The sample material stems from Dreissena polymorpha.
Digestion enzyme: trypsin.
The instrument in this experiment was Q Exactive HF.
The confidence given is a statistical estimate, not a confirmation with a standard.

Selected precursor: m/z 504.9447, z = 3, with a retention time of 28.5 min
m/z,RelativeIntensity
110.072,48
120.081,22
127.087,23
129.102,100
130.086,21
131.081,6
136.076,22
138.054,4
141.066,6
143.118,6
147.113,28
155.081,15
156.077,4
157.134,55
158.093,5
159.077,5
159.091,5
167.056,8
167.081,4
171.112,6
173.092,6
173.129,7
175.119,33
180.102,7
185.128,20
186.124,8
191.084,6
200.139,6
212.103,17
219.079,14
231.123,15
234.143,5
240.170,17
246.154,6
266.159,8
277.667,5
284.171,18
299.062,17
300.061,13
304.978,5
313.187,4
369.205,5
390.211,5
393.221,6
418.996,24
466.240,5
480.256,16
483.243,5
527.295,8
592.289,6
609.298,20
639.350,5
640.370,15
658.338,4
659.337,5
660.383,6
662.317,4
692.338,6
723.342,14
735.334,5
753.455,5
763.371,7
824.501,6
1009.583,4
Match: ALM[+15.9949]ATGQALIDKHK [high, 99%]
Modifications: oxidation on M3
Molecular formula: C65H113N19O20S
Theoretical neutral mass: 1511.8130 Da
Share of listed intensity explained: 42%
Backbone bonds with an ion: 8 of 13
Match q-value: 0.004
Residues the ladder does not order: A1-L2, M3-T5, G6-Q7, D11-K12
Labelled peaks: imm(H) = 110.072 | y1-H2O = 129.102 | y1-NH3 = 130.086 | y1 = 147.113 | a2 = 157.134 | b2 = 185.128 | y2-H2O = 266.159 | y2 = 284.171 | internal-QAL = 313.187 | y4 = 527.295 | y5 = 640.370 | y6 = 753.455 | y7 = 824.501 | y9 = 1009.583